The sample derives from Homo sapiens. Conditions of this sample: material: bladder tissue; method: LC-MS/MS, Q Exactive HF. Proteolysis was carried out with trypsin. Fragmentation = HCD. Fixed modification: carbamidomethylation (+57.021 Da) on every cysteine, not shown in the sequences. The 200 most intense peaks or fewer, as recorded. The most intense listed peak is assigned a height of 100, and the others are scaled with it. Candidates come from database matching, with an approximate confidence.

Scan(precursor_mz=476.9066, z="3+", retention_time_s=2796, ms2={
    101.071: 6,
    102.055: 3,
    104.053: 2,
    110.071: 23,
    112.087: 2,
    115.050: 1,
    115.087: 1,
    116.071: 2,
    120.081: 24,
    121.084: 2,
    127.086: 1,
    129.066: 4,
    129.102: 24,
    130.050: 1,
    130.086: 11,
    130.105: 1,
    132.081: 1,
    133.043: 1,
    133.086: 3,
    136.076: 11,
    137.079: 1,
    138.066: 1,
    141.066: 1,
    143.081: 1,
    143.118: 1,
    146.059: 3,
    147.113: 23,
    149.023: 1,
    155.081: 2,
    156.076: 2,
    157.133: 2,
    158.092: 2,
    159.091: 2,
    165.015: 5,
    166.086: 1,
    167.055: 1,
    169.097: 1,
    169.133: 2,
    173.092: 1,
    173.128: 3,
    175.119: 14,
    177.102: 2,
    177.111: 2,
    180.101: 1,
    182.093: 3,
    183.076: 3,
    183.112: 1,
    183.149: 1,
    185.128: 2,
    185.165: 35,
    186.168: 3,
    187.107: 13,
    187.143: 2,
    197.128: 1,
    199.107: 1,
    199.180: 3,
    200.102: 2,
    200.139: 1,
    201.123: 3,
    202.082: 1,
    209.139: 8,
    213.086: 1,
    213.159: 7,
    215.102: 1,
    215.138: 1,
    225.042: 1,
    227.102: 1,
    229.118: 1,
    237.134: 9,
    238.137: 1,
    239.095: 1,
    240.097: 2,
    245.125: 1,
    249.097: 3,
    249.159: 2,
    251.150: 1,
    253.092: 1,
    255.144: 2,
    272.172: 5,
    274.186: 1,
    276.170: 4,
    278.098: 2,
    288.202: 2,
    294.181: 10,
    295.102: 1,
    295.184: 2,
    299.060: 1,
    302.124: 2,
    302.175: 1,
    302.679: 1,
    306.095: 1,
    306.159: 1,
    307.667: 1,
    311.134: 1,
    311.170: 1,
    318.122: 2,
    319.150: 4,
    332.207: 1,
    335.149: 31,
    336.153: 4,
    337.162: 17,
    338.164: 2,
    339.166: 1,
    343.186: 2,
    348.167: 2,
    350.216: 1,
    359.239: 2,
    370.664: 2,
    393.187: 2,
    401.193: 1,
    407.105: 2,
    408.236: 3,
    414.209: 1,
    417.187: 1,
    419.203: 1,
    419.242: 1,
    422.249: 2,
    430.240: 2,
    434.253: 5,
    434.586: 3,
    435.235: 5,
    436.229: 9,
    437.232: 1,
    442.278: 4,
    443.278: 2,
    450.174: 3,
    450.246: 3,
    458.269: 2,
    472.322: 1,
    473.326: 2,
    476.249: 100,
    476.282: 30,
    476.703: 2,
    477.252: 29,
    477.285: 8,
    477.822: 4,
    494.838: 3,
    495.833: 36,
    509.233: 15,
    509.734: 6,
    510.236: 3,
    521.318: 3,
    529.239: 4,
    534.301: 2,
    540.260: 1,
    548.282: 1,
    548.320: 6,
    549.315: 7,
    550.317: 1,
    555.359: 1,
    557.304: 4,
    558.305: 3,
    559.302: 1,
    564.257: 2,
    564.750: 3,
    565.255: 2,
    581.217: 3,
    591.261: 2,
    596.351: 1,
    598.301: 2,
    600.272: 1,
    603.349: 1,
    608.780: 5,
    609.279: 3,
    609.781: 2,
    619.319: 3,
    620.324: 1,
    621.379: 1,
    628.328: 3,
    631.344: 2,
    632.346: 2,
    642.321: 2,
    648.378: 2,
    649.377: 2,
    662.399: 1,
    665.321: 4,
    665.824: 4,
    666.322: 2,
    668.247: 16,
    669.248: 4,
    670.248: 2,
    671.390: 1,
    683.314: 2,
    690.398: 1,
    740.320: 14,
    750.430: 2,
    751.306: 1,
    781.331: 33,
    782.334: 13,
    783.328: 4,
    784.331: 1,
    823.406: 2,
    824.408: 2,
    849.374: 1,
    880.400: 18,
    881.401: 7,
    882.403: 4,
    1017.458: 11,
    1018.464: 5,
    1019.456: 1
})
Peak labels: y1 (175.119), y2 (335.149), y3 (450.174), y4 (581.217), y5 (668.247), y6 (781.331), y7 (880.400), y8 (1017.458), y8²⁺ (509.233), y10²⁺ (608.780), y11²⁺ (665.321), b2 (213.159), b5 (549.315), b6 (648.378), y1-NH3 (158.092), y2-NH3 (318.122), y9-H2O²⁺ (564.257), y9-NH3²⁺ (564.750), y10-NH3²⁺ (600.272), a2 (185.165), a5 (521.318), internal AQH (337.162), internal HVL (350.216), internal MDC (407.105), internal AQHV (436.229), internal IAQH (450.246), imm. Q (101.071), imm. M (104.053), imm. H (110.071), imm. R-NH3 (112.087), imm. C(cam) (133.043), a2+i (186.168), y2+i (336.153), internal AQH+i (338.164), internal AQH+2i (339.166), internal AQHV+i (437.232), y8²⁺+i (509.734), y8²⁺+2i (510.236), b5+i (550.317), y9-NH3²⁺+i (565.255), y10²⁺+i (609.279), y10²⁺+2i (609.781), b6+i (649.377), y11²⁺+i (665.824), y11²⁺+2i (666.322), y5+i (669.248), y5+2i (670.248), y6+i (782.334), y7+i (881.401), y7+2i (882.403), y8+i (1018.464)
First choice: VIAQHVLSMDCR (high)
PTMs: only the fixed ones
Theoretical neutral mass: 1427.7013 Da
Precursor mass error: -2.4 ppm
Explained intensity: 38%
Bonds covered: 10 of 11
Species: Homo sapiens
Observed mass: 1427.698 Da
Residues whose order the peaks leave open: A3-Q4